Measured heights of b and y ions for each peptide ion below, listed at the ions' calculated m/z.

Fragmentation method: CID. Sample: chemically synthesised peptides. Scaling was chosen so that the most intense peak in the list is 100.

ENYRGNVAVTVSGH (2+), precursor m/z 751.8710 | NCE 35
452.7172 (int. 4) [b8(2+)]
500.2463 (int. 41) [y5]
502.2514 (int. 7) [b9(2+)]
548.7965 (int. 9) [y11(2+)]
563.2573 (int. 4) [b4]
599.3148 (int. 17) [y6]
620.2787 (int. 7) [b5]
630.3282 (int. 9) [y12(2+)]
645.8255 (int. 2) [b12(2+)]
670.3519 (int. 22) [y7]
674.3362 (int. 11) [b13(2+)]
687.3497 (int. 24) [y13(2+)]
734.3217 (int. 67) [b6]
769.4203 (int. 4) [y8]
833.3900 (int. 24) [b7]
883.4632 (int. 2) [y9]
904.4272 (int. 26) [b8]
940.4847 (int. 7) [y10]
1003.4955 (int. 100) [b9]
1096.5858 (int. 2) [y11]

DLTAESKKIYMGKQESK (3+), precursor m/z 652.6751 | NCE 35
229.1183 (int. 5) [b2]
234.1448 (int. 7) [y2]
330.1660 (int. 4) [b3]
363.1874 (int. 1) [y3]
373.1900 (int. 2) [b7(2+)]
401.2031 (int. 1) [b4]
404.2051 (int. 3) [y7(2+)]
437.2375 (int. 2) [b8(2+)]
485.7368 (int. 9) [y8(2+)]
491.2460 (int. 5) [y4]
493.7795 (int. 4) [b9(2+)]
530.2457 (int. 8) [b5]
542.2788 (int. 10) [y9(2+)]
575.3112 (int. 6) [b10(2+)]
606.3263 (int. 6) [y10(2+)]
617.2777 (int. 18) [b6]
619.3409 (int. 12) [y5]
640.8314 (int. 49) [b11(2+)]
669.3421 (int. 6) [b12(2+)]
670.3738 (int. 5) [y11(2+)]
676.3624 (int. 13) [y6]
713.8898 (int. 16) [y12(2+)]
733.3896 (int. 15) [b13(2+)]
745.3727 (int. 3) [b7]
778.4111 (int. 17) [y13(2+)]
797.4189 (int. 5) [b14(2+)]
807.4029 (int. 17) [y7]
813.9296 (int. 32) [y14(2+)]
861.9402 (int. 60) [b15(2+)]
864.4535 (int. 100) [y15(2+)]
873.4677 (int. 7) [b8]
905.4562 (int. 26) [b16(2+)]
920.9955 (int. 3) [y16(2+)]
970.4662 (int. 11) [y8]
986.5517 (int. 4) [b9]
1083.5503 (int. 2) [y9]
1149.6150 (int. 1) [b10]

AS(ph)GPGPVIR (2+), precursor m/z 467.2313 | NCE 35
175.1190 (int. 52) [y1]
239.0428 (int. 28) [b2]
242.6657 (int. 4) [y4(2+)]
271.1765 (int. 3) [y5(2+)]
288.2030 (int. 86) [y2]
296.0642 (int. 8) [b3]
319.7029 (int. 60) [y6(2+)]
348.2136 (int. 100) [y7(2+)]
393.1170 (int. 4) [b4]
431.7128 (int. 19) [y8(2+)]
450.1384 (int. 40) [b5]
484.3242 (int. 44) [y4]
541.3456 (int. 16) [y5]
547.1912 (int. 4) [b6]
638.3984 (int. 51) [y6]
646.2596 (int. 21) [b7]
695.4199 (int. 64) [y7]
759.3437 (int. 15) [b8]
862.4183 (int. 1) [y8]

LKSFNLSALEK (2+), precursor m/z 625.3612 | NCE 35
242.1863 (int. 9) [b2]
276.1554 (int. 12) [y2]
329.2183 (int. 3) [b3]
330.7000 (int. 2) [y6(2+)]
387.7214 (int. 1) [y7(2+)]
389.2395 (int. 23) [y3]
395.7265 (int. 3) [b7(2+)]
431.2451 (int. 7) [b8(2+)]
460.2766 (int. 13) [y4]
461.2556 (int. 10) [y8(2+)]
476.2867 (int. 6) [b4]
487.7871 (int. 5) [b9(2+)]
504.7717 (int. 7) [y9(2+)]
547.3086 (int. 37) [y5]
552.3084 (int. 10) [b10(2+)]
568.8192 (int. 27) [y10(2+)]
590.3297 (int. 15) [b5]
660.3926 (int. 16) [y6]
703.4138 (int. 17) [b6]
774.4356 (int. 21) [y7]
790.4457 (int. 10) [b7]
861.4828 (int. 30) [b8]
921.5040 (int. 21) [y8]
974.5670 (int. 36) [b9]
1008.5360 (int. 100) [y9]
1103.6095 (int. 39) [b10]

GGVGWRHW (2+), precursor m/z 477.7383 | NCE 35
205.0972 (int. 28) [y1]
214.1186 (int. 7) [b3]
271.1401 (int. 6) [b4]
342.1561 (int. 20) [y2]
371.1826 (int. 100) [y5(2+)]
375.6934 (int. 44) [b7(2+)]
420.7168 (int. 62) [y6(2+)]
449.2275 (int. 18) [y7(2+)]
457.2194 (int. 12) [b5]
498.2572 (int. 32) [y3]
613.3205 (int. 24) [b6]
684.3365 (int. 30) [y4]
741.3580 (int. 76) [y5]
750.3794 (int. 75) [b7]
840.4264 (int. 1) [y6]

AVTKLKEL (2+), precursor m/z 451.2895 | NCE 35
132.1019 (int. 4) [y1]
171.1128 (int. 21) [b2]
261.1445 (int. 6) [y2]
272.1605 (int. 9) [b3]
315.7129 (int. 2) [y5(2+)]
321.2209 (int. 4) [b6(2+)]
366.2367 (int. 81) [y6(2+)]
385.7422 (int. 66) [b7(2+)]
389.2395 (int. 15) [y3]
400.2554 (int. 11) [b4]
415.7709 (int. 15) [y7(2+)]
502.3235 (int. 23) [y4]
513.3395 (int. 17) [b5]
630.4185 (int. 21) [y5]
641.4344 (int. 21) [b6]
731.4662 (int. 100) [y6]
770.4771 (int. 17) [b7]

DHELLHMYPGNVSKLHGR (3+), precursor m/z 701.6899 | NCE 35
232.1404 (int. 4) [y2]
253.0931 (int. 15) [b2]
349.2088 (int. 6) [y6(2+)]
369.1993 (int. 15) [y3]
373.1850 (int. 15) [b6(2+)]
382.1357 (int. 23) [b3]
398.7430 (int. 4) [y7(2+)]
438.7053 (int. 11) [b7(2+)]
455.7645 (int. 4) [y8(2+)]
482.2834 (int. 26) [y4]
484.2752 (int. 4) [y9(2+)]
495.2198 (int. 26) [b4]
520.2369 (int. 9) [b8(2+)]
532.8016 (int. 100) [y10(2+)]
597.2740 (int. 4) [b10(2+)]
608.3038 (int. 32) [b5]
610.3784 (int. 17) [y5]
614.3333 (int. 32) [y11(2+)]
654.2955 (int. 13) [b11(2+)]
679.8535 (int. 36) [y12(2+)]
697.4104 (int. 4) [y6]
745.3628 (int. 19) [b6]
747.3457 (int. 6) [b13(2+)]
748.3830 (int. 64) [y13(2+)]
796.4788 (int. 15) [y7]
804.9250 (int. 57) [y14(2+)]
811.3932 (int. 9) [b14(2+)]
861.4670 (int. 60) [y15(2+)]
867.9352 (int. 9) [b15(2+)]
876.4033 (int. 19) [b7]
910.5217 (int. 6) [y8]
925.9883 (int. 83) [y16(2+)]
936.4647 (int. 9) [b16(2+)]
964.9754 (int. 4) [b17(2+)]
967.5432 (int. 9) [y9]
1039.4666 (int. 34) [b8]
1064.5959 (int. 53) [y10]
1227.6593 (int. 11) [y11]
1358.6997 (int. 2) [y12]

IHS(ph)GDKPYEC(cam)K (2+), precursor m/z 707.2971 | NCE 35
251.1503 (int. 100) [b2]
307.1435 (int. 42) [y2]
359.6496 (int. 2) [b6(2+)]
408.1760 (int. 2) [b7(2+)]
412.7022 (int. 7) [y6(2+)]
418.1486 (int. 23) [b3]
436.1860 (int. 6) [y3]
470.2157 (int. 6) [y7(2+)]
475.1701 (int. 11) [b4]
489.7077 (int. 4) [b8(2+)]
498.7264 (int. 2) [y8(2+)]
590.1970 (int. 78) [b5]
599.2494 (int. 19) [y4]
634.2443 (int. 37) [b10(2+)]
650.7550 (int. 51) [y10(2+)]
696.3021 (int. 96) [y5]
718.2920 (int. 21) [b6]
815.3447 (int. 1) [b7]
824.3971 (int. 81) [y6]
939.4241 (int. 3) [y7]
978.4081 (int. 28) [b8]
996.4455 (int. 73) [y8]
1107.4507 (int. 34) [b9]
1163.4438 (int. 46) [y9]
1267.4813 (int. 10) [b10]